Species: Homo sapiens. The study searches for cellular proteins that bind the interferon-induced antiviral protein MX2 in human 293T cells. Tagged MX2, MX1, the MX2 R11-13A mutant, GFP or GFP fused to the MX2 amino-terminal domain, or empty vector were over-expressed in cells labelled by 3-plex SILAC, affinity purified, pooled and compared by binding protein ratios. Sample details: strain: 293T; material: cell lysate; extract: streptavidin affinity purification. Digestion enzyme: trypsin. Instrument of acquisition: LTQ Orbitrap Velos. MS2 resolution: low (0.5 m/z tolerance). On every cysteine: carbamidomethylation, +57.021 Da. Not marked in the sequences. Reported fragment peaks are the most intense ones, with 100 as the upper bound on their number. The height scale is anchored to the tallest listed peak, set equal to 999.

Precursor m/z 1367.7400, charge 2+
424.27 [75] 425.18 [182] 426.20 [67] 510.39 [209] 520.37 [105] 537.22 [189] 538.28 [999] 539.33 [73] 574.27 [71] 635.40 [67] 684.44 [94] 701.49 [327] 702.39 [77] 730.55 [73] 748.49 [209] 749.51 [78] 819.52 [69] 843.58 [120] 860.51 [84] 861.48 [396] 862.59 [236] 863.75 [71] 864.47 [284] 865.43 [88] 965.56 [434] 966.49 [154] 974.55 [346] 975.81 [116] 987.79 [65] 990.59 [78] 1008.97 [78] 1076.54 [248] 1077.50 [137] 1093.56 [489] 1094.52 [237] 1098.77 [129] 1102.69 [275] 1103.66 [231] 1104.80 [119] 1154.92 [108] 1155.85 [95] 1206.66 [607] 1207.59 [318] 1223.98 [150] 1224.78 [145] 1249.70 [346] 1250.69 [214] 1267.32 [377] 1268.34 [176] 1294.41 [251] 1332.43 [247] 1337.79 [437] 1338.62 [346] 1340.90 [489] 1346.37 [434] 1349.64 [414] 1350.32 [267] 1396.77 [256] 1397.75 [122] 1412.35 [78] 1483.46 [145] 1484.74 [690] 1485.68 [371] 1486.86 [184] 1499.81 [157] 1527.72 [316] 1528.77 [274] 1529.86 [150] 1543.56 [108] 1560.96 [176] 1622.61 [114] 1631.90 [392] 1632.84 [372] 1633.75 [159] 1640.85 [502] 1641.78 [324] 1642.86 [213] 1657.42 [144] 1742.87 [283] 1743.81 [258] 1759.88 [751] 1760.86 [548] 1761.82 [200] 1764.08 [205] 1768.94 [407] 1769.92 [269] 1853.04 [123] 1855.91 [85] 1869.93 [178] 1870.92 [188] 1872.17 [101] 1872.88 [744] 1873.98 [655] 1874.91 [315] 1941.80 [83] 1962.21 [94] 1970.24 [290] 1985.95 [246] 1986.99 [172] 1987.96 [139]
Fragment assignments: 425.18 = b4 | 426.20 = b4 13C | 520.37 = b5-H2O | 538.28 = b5 | 539.33 = b5 13C | 635.40 = b6 | 684.44 = y6-NH3 | 701.49 = y6 | 702.39 = y6 13C | 730.55 = b7-H2O | 748.49 = b7 | 749.51 = b7 13C | 843.58 = b8-H2O | 861.48 = b8 | 862.59 = b8 13C | 864.47 = y7 | 865.43 = y7 13C | 965.56 = y8 | 966.49 = y8 13C | 974.55 = b9 | 1076.54 = y9-NH3 | 1077.50 = y9-NH3 13C | 1093.56 = y9 | 1094.52 = y9 13C | 1098.77 = y18 2+ | 1102.69 = b10 | 1103.66 = b10 13C | 1206.66 = y10 | 1207.59 = y10 13C | 1249.70 = b11 | 1250.69 = b11 13C | 1267.32 = y21 2+ | 1294.41 = b22 2+ | 1337.79 = y11 | 1338.62 = y11 13C | 1396.77 = b12 | 1397.75 = b12 13C | 1484.74 = y12 | 1485.68 = y12 13C | 1499.81 = a13 | 1527.72 = b13 | 1528.77 = b13 13C | 1631.90 = y13 | 1632.84 = y13 13C | 1640.85 = b14 | 1641.78 = b14 13C | 1742.87 = y14-NH3 | 1743.81 = y14-NH3 13C | 1759.88 = y14 | 1760.86 = y14 13C | 1768.94 = b15 | 1769.92 = b15 13C | 1853.04 = b16-NH3 | 1855.91 = y15-NH3 | 1869.93 = b16 | 1870.92 = b16 13C | 1872.88 = y15 | 1873.98 = y15 13C | 1985.95 = y16 | 1986.99 = y16 13C
Best hit: ISSHIPLIIQFFMLQTYGQQLQK selected as M+1 [65%] or ISSHIPLIIQ(deam)FFMLQTYGQQLQK [10%] or ISSHIPLIIQFFMLQ(deam)TYGQQLQK [5%]